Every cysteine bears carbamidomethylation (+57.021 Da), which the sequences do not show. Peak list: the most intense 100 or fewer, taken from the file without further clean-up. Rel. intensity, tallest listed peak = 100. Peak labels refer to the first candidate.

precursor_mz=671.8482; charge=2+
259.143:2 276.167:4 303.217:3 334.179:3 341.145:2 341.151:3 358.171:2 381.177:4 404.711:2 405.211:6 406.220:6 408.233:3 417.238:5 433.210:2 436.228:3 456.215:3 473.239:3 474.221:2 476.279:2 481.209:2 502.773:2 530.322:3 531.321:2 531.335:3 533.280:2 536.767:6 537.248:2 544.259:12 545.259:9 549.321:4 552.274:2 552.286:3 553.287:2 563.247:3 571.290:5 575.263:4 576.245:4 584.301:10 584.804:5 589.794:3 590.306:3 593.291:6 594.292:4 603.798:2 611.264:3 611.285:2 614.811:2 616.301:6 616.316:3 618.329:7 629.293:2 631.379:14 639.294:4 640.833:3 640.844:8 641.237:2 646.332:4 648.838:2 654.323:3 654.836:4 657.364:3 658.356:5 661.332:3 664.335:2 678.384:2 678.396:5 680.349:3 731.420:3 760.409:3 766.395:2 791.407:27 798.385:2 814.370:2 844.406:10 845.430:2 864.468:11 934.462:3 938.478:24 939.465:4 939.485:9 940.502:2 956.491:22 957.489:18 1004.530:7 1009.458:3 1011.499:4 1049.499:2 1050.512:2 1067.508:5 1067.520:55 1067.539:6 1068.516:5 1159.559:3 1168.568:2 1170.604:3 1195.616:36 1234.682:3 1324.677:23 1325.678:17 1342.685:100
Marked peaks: b2-NH3 at 259.14, b2 at 276.17, b3 at 405.21, y3 at 417.24, y4 at 530.32, y4 M+1 at 531.32, b4 at 552.29, y9-NH3(2+) at 589.79, y5 at 631.38, y6 at 791.41, y7 at 938.48, y7 M+1 at 939.49, y8-H2O at 1049.50, y8 at 1067.52, y8 M+1 at 1068.52, b9 at 1168.57, y9 at 1195.62, prec at 1342.69
Interpretation: FKEFCTLLER
Confidence in the match: 99%
PTMs: only the fixed ones
Elemental formula: C61H95N15O17S
Mass error: +5.0 ppm
Share of listed intensity explained: 45%
Bond coverage: 8 of 9
Source protein: NADH-quinone oxidoreductase subunit D (nuoD, A0A3M7LFQ2)
Protein positions: 199-208
Observed mass: 1341.682 Da
Another precursor seems to contribute: IYGM(+15.99)WFIDKR [z=2] - y2 at 303.22, b3 at 334.18, b4 at 481.21, y5 at 678.40, y6 at 864.47

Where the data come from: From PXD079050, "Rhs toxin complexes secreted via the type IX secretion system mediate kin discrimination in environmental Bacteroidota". The material is from Chryseobacterium nematophagum. The sample: material: culture supernatant (secreted proteins); genotype: wild type; time: overnight culture; extract: TCA precipitation. The digestion used trypsin. The spectra were recorded on timsTOF HT.